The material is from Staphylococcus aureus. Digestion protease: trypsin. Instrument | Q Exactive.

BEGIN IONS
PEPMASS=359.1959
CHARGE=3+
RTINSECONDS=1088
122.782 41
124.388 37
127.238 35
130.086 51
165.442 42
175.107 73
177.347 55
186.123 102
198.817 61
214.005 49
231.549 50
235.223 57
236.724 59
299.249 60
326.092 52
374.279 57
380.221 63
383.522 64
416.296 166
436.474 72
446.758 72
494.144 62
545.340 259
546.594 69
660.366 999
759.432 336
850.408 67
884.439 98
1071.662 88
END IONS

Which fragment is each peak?
y3 +LKR 416.30
y4 +E 545.34
y5 +D 660.37
y6 +V 759.43
y6²⁺ 380.22
b8-NH3 884.44
a2 175.11

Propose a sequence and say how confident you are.
TTNVDELKR
Probability: 99%

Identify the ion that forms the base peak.
The identity of the m/z 660.366 peak is y5: the last 5 residues (DELKR), charge 1+.

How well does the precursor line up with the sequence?
The computed m/z is 359.1963; the error is therefore -1.0 ppm.

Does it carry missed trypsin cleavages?
Cleavage was missed after K8, for a total of 1.